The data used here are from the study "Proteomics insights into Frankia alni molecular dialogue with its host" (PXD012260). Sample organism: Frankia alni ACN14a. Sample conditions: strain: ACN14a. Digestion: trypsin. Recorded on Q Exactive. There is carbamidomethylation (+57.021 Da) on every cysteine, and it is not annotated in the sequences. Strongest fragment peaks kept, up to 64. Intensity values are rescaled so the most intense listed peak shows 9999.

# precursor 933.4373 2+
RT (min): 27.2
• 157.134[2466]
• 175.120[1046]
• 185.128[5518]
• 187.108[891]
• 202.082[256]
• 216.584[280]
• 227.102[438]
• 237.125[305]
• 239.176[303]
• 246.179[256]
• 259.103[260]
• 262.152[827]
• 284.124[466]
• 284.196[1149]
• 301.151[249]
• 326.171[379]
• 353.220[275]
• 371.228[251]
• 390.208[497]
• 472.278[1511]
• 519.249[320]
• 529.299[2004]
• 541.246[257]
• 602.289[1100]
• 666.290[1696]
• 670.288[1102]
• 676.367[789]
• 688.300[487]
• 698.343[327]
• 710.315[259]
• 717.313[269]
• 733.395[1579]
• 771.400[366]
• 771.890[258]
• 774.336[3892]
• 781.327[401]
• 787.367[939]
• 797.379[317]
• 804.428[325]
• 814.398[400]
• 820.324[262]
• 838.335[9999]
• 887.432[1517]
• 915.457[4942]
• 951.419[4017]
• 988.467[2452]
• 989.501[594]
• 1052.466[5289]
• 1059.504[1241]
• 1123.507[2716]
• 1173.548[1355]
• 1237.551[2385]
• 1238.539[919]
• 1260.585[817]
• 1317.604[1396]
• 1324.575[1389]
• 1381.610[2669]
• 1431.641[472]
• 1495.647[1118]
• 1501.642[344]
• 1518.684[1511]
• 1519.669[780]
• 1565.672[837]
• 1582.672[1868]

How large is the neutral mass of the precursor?
1864.860 Da [(m/z − 1.00728) × 2].

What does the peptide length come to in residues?
The peptide is 18 residues long.

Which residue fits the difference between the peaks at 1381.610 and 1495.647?
Delta = 114.037; match: asparagine (N) (residue mass 114.043).

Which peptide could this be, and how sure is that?
ALVSNGSNATIGDM[Oxidation]EQSR
Chance of being right: 99%

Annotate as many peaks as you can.
157.134 = a2, 175.120 = y1, 185.128 = b2, 187.108 = int. VS, 202.082 = int. SN, 259.103 = int. SNG, 262.152 = y2, 284.196 = b3, 301.151 = int. VSN, 353.220 = b4-H2O, 371.228 = b4, 390.208 = y3, 519.249 = y4, 602.289 = y5-CH4SO, 666.290 = y5, 717.313 = y6-CH4SO, 774.336 = y7-CH4SO, 781.327 = y6, 797.379 = b9-NH3, 814.398 = b9, 820.324 = y7-H2O, 838.335 = y7, 915.457 = b10, 951.419 = y8, 988.467 = y9-CH4SO, 1052.466 = y9, 1059.504 = y10-CH4SO, 1123.507 = y10, 1173.548 = y11-CH4SO, 1237.551 = y11, 1260.585 = y12-CH4SO, 1317.604 = y13-CH4SO, 1324.575 = y12, 1381.610 = y13, 1431.641 = y14-CH4SO, 1495.647 = y14, 1518.684 = y15-CH4SO, 1565.672 = y15-NH3, 1582.672 = y15

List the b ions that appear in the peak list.
b2, b3, b4, b9 and b10.

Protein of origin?
Uncharacterized protein (FRAAL4357, Q0RHM7), residues 342 to 359.

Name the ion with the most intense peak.
Ion y7 is the peak at m/z 838.335: the last 7 residues (GDMEQSR), charge 1+.